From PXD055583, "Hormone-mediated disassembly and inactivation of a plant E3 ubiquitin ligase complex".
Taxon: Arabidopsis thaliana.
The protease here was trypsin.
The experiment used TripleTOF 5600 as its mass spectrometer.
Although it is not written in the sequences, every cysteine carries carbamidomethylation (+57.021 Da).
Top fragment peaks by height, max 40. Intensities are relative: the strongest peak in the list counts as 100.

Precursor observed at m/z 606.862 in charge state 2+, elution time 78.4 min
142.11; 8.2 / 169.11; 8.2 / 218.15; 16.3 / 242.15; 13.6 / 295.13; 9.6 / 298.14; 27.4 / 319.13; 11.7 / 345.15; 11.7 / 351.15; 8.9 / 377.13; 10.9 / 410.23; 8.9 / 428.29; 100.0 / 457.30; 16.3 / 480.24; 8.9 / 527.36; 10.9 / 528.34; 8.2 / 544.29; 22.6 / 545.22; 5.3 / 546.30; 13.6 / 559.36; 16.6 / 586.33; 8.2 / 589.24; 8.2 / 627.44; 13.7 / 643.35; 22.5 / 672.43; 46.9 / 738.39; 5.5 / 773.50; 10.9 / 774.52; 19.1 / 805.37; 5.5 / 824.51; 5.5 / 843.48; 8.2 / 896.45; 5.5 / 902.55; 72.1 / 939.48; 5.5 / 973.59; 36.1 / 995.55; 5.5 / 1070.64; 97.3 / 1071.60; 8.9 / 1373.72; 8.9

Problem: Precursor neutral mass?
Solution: 1211.709 Da, where the mass equals 2 times (m/z − 1.00728).

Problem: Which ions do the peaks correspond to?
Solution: 218.15 = y2, 428.29 = y4, 527.36 = y5, 773.50 = y7, 902.55 = y8, 973.59 = y9, 1070.64 = y10, 995.55 = b10, 298.14 = int PAE, 643.35 = int PAEFVV

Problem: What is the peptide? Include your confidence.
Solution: AAPAEFVVPLAK, probability 99%